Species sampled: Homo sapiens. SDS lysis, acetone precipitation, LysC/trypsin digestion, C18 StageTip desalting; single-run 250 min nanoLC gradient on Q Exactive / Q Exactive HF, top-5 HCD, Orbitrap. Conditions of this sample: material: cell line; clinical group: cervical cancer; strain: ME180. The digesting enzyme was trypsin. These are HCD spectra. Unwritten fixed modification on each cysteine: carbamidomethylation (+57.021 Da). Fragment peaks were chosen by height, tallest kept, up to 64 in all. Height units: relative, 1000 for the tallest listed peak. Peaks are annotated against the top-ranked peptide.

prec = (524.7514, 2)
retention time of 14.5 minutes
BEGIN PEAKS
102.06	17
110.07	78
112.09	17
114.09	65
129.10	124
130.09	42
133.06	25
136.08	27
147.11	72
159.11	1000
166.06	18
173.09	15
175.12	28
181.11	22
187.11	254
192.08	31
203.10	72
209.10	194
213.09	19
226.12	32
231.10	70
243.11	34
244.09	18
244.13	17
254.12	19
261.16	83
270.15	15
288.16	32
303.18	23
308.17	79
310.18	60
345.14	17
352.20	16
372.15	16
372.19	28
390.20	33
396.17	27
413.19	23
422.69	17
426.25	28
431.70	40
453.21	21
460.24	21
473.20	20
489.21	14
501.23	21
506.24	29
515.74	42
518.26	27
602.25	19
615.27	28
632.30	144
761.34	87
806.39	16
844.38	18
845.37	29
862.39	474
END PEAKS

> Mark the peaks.
y1 147.11
y2 261.16
y3 390.20
y4 518.26
y5 632.30
y6 761.34
y7 862.39
y7^2 431.70
b2 187.11
b3 288.16
y1-H2O 129.10
y1-NH3 130.09
y2-NH3 244.13
y3-H2O 372.19
y4-NH3 501.23
y5-NH3 615.27
y7-H2O 844.38
y7-NH3 845.37
y7-H2O^2 422.69
b3-H2O 270.15
a2 159.11
p-H2O^2 515.74
TE-CO internal 203.10
TE-H2O internal 213.09
TE internal 231.10
NQ internal 243.11
EN internal 244.09
TEN internal 345.14
TENQ internal 473.20
imm(E) 102.06

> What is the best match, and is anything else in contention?
1) SVTENQENK, probability 99%

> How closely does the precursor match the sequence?
Error in ppm: +4.7 (calculated m/z 524.7489).

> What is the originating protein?
Mediator of RNA polymerase II transcription subunit 17 (MED17, Q9NVC6), residues 170 to 178.

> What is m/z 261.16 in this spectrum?
m/z 261.16: y2, the last 2 residues (NK), charge 1+.